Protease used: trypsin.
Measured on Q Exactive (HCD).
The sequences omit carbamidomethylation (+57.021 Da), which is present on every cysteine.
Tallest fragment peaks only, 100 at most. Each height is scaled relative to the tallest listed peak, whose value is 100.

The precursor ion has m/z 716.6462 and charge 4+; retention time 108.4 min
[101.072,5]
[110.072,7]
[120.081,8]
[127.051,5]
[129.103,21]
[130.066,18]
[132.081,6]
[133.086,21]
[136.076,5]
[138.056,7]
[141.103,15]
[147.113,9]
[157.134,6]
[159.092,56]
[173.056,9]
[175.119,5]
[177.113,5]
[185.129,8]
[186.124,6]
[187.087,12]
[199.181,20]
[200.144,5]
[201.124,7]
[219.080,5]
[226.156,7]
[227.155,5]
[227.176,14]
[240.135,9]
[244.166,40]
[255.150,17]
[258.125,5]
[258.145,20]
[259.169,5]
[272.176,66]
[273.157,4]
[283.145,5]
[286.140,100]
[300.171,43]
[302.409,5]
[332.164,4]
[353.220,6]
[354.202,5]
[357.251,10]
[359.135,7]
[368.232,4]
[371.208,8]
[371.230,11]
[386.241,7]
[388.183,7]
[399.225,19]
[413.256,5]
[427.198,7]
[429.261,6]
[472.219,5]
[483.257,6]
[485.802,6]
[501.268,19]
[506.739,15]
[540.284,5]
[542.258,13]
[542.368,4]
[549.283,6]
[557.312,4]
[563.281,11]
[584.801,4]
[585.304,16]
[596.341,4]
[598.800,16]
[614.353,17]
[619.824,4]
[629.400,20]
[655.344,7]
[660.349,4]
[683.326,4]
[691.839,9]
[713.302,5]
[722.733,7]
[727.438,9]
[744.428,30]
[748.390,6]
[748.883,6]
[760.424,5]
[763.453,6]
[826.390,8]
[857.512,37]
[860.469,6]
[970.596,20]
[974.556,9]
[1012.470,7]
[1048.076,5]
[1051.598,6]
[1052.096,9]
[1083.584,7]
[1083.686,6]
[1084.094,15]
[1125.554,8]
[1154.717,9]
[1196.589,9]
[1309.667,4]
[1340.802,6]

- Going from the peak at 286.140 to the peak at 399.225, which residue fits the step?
  Peak-to-peak difference 113.085; matches leucine or isoleucine (L/I), residue mass 113.084.

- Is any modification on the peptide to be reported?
  Yes. Modification(s): oxidation on M8.

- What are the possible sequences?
  GDILWIAM(ox)AGTHQIWALLLDSGKLPK (confident, 99%)

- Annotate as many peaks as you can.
  imm(Q) (101.072) | imm(H) (110.072) | y1-H2O (129.103) | y1 (147.113) | int(IA-CO) (157.134) | imm(W) (159.092) | b2 (173.056) | int(IA) (185.129) | int(GK) (186.124) | int(IL-CO) (199.181) | int(AM(ox)) (219.080) | y2-H2O (226.156) | int(IL) (227.176) | y2 (244.166) | int(WA) (258.125) | a3 (258.145) | int(LW-CO) (272.176) | int(SGK) (273.157) | b3 (286.140) | int(LW) (300.171) | int(IAM(ox)) (332.164) | y3 (357.251) | int(WIA) (371.208) | a4 (371.230) | int(SGKL) (386.241) | int(DSGK) (388.183) | b4 (399.225) | int(ILW) (413.256) | y8^2+ (429.261) | y9^2+ (485.802) | y5 (542.368) | a5 (557.312) | b5 (585.304) | y6 (629.400) | y20^3+ (722.733) | y13^2+ (727.438) | y7 (744.428) | y21^3+ (760.424) | y8 (857.512) | y9 (970.596) | y18^2+ (974.556) | y19^2+ (1048.076) | y10 (1083.686) | y11 (1154.717) | y12 (1340.802)

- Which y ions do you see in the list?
  y1, y2, y3, y5, y6, y7, y8, y9, y10, y11, y12, y13, y18, y19, y20 and y21.